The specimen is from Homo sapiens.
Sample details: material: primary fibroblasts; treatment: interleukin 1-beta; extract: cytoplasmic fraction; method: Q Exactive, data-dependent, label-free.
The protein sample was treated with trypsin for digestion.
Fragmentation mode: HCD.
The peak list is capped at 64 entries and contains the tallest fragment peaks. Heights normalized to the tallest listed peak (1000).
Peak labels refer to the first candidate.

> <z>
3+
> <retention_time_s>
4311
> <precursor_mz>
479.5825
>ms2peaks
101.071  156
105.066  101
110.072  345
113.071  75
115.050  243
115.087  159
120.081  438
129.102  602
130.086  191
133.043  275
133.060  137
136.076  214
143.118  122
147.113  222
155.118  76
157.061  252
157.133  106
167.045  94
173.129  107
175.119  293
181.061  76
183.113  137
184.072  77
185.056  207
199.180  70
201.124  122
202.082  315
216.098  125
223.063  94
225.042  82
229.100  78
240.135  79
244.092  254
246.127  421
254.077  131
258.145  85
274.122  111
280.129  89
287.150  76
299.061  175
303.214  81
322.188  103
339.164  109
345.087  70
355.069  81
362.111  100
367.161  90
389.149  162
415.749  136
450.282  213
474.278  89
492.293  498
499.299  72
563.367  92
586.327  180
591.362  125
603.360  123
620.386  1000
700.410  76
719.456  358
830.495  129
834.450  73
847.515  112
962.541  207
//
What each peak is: 147.113 [y1 +K], 303.214 [y2 +R], 450.282 [y3 +F], 563.367 [y4 +L], 620.386 [y5 +G], 719.456 [y6 +V], 847.515 [y7 +Q], 962.541 [y8 +D], 202.082 [b2 +SN], 362.111 [b3 +C[+57.0215]], 129.102 [y1-H2O], 130.086 [y1-NH3], 603.360 [y5-NH3], 830.495 [y7-NH3], 415.749 [y7-NH3(2+)], 184.072 [b2-H2O], 185.056 [b2-NH3], 345.087 [b3-NH3], 389.149 [int. C[+57.0215]LD], 474.278 [int. GLFR], 101.071 [imm. Q], 120.081 [imm. F], 133.043 [imm. C(cam)]
Call: SNC[+57.0215]LDQVGLFRK (99%)
Modifications: carbamidomethylation on C3; Precursor error: +1.0 ppm; Protein match: StAR-related lipid transfer protein 13 (STARD13, Q9Y3M8); Taxon: Homo sapiens; Precursor neutral mass: 1435.726 Da